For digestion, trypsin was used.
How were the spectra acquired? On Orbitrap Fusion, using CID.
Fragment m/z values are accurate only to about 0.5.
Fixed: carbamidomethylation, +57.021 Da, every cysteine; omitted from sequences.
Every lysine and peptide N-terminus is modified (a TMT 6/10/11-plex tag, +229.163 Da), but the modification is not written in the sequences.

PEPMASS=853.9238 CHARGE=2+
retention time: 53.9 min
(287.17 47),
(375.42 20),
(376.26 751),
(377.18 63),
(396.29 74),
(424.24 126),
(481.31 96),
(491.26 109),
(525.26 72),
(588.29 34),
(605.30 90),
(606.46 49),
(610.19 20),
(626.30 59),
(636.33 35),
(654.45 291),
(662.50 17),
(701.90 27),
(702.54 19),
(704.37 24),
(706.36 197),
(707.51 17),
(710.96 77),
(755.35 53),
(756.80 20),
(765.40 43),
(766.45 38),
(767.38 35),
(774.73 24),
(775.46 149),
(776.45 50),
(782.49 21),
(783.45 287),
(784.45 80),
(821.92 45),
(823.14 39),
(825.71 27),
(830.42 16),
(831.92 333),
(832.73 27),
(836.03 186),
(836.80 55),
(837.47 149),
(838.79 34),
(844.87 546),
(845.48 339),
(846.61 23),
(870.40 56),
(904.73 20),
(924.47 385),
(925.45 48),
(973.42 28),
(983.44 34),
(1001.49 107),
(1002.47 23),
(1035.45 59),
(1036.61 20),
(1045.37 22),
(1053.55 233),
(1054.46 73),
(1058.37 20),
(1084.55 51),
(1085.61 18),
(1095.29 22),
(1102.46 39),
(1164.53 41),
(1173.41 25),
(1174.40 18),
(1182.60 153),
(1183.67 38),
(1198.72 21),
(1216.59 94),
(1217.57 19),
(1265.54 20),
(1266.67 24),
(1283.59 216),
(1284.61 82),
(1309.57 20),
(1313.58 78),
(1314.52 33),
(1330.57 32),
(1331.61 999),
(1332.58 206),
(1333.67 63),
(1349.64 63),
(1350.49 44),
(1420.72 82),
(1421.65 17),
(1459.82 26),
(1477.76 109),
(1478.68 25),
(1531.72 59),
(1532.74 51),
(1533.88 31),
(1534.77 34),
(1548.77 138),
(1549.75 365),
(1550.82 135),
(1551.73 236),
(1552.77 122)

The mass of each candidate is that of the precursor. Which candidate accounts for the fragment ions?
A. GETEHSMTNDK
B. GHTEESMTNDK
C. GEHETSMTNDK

B (GHTEESMTNDK).

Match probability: 0.99
Marked peaks: y1 at 376.26, y2 at 491.26, y3 at 605.30, y4 at 706.36, y5 at 837.47, y6 at 924.47, y7 at 1053.55, y8 at 1182.60, y9 at 1283.59, y10 at 1420.72, y10(2+) at 710.96, b1 at 287.17, b2 at 424.24, b3 at 525.26, b4 at 654.45, b5 at 783.45, b6 at 870.40, b7 at 1001.49, b8 at 1102.46, b9 at 1216.59, b10 at 1331.61, y3-NH3 at 588.29, y7-H2O at 1035.45, y8-H2O at 1164.53, y9-H2O at 1265.54, y9-NH3 at 1266.67, b4-H2O at 636.33, b5-H2O at 765.40, b7-H2O at 983.44, b8-H2O at 1084.55, b10-H2O at 1313.58, a2 at 396.29, a4 at 626.30, prec-H2O(2+) at 844.87, y1+i at 377.18, y4+i at 707.51, b5+i at 784.45, y6+i at 925.45, b7+i at 1002.47, y7+i at 1054.46, b8-H2O+i at 1085.61, y8+i at 1183.67, b9+i at 1217.57, y9+i at 1284.61, b10+i at 1332.58, y10+i at 1421.65